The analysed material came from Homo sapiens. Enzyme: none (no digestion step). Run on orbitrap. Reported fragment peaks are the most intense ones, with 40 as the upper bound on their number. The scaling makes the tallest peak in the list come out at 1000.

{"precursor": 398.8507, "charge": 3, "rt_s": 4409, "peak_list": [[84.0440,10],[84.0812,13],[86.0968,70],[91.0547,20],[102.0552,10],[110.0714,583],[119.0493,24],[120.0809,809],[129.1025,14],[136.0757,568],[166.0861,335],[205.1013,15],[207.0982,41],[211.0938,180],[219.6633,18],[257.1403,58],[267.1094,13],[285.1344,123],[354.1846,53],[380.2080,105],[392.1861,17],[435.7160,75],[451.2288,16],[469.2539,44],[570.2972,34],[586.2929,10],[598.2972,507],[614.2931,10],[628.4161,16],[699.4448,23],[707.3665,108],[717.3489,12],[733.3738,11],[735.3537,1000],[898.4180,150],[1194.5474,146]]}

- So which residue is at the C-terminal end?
  It is phenylalanine (F).

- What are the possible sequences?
  HFIAEHYMF
How sure: 99%

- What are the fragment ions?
  166.0861 y1, 285.1344 b2, 469.2539 b4, 598.2972 b5, 735.3537 b6, 898.4180 b7, 380.2080 b3-H2O, 717.3489 b6-H2O, 257.1403 a2, 267.1094 int(EH), 451.2288 int(IAEH), 84.0440 immonium E-H2O, 86.0968 immonium L/I, 102.0552 immonium E, 110.0714 immonium H, 120.0809 immonium F, 136.0757 immonium Y

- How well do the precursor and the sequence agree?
  The expected m/z is 398.8515, making the error -2.1 ppm.

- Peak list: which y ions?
  y1.